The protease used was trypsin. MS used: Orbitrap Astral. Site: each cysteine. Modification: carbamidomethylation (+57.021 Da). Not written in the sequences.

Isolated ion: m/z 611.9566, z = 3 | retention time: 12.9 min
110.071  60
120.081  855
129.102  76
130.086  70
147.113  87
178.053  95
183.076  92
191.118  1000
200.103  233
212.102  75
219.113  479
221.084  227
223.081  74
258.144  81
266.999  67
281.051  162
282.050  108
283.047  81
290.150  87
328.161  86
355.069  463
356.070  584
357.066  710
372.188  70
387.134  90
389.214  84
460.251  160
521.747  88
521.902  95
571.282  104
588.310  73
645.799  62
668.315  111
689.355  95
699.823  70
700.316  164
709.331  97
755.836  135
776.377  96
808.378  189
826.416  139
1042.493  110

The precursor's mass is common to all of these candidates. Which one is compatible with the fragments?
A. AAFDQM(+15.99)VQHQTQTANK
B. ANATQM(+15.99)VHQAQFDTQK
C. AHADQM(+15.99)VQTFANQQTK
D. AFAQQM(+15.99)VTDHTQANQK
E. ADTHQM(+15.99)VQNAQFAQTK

The answer is D. The number of matched b and y ions is 2 for A, 1 for B, 2 for C, 12 for D and 1 for E.

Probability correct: 99%
Labelled peaks:
- 110.071: imm. H
- 120.081: imm. F
- 129.102: y1-H2O
- 130.086: y1-NH3
- 147.113: y1
- 191.118: a2
- 200.103: internal AQ
- 219.113: b2
- 258.144: y2-NH3
- 290.150: b3
- 328.161: internal AQQ
- 372.188: y3-NH3
- 389.214: y3
- 460.251: y4
- 521.747: y9++
- 571.282: y10++
- 588.310: y5
- 689.355: y6
- 699.823: y12-H2O++
- 700.316: y12-NH3++
- 776.377: y14-CH4SO++
- 808.378: y14++
- 826.416: y7
- 1042.493: y9